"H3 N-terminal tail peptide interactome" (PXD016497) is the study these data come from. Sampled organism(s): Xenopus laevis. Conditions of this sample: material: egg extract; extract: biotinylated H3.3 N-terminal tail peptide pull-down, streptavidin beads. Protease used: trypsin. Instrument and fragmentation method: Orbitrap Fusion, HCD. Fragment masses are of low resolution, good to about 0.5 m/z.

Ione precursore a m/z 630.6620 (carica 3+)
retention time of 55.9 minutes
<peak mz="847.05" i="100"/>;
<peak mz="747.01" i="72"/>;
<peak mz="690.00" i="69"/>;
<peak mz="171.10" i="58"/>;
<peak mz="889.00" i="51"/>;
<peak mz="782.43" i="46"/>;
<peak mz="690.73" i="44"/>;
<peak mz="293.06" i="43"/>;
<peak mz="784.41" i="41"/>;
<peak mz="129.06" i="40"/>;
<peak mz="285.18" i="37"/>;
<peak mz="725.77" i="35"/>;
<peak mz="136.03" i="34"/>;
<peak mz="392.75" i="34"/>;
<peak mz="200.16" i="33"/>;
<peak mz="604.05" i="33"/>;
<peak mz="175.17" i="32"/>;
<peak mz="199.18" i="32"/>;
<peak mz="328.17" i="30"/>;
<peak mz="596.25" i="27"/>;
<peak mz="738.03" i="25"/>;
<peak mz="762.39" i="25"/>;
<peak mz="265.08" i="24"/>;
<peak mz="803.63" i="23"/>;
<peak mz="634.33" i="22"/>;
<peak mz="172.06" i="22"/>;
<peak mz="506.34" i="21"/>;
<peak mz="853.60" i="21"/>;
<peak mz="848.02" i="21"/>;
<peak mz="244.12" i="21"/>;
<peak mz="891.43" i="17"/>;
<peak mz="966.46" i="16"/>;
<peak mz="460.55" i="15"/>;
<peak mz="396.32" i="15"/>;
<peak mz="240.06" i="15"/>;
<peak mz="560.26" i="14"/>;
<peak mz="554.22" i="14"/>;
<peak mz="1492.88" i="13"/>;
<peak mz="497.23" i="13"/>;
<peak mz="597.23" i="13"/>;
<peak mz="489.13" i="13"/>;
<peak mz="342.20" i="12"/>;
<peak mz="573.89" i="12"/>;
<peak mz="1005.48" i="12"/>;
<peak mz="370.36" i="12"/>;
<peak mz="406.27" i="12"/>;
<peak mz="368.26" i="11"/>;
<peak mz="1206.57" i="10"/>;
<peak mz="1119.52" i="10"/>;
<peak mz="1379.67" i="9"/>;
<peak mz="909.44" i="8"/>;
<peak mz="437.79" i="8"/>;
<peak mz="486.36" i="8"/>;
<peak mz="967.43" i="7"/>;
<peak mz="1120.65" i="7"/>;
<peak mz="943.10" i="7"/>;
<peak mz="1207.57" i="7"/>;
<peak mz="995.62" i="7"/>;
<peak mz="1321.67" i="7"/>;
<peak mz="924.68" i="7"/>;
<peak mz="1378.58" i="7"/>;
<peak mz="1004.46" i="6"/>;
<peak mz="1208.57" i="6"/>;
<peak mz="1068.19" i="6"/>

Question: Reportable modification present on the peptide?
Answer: None to report.

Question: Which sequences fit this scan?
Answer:
1. IGNINGDSDLEKQFLAR, 99%

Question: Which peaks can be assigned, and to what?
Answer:
* 175.17 = y1
* 506.34 = y4
* 634.33 = y5
* 762.39 = y6
* 891.43 = y7
* 1004.46 = y8
* 1119.52 = y9
* 560.26 = y9(2+)
* 1206.57 = y10
* 604.05 = y10(2+)
* 1321.67 = y11
* 1378.58 = y12
* 690.00 = y12(2+)
* 460.55 = y12(3+)
* 747.01 = y13(2+)
* 803.63 = y14(2+)
* 889.00 = y16(2+)
* 171.10 = b2
* 285.18 = b3
* 342.20 = y3-NH3
* 738.03 = y13-H2O(2+)
* 1120.65 = y9 M+1
* 1207.57 = y10 M+1

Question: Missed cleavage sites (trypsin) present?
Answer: Missed sites: 1, after K12.

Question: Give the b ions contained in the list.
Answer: b2 and b3.

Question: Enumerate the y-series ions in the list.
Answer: y1, y4, y5, y6, y7, y8, y9, y10, y11, y12, y13, y14 and y16.

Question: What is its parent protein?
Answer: Phosphoserine aminotransferase (psat1.L, Q640D3), residues 307 to 323; the same sequence is also encoded elsewhere (other genes: 2).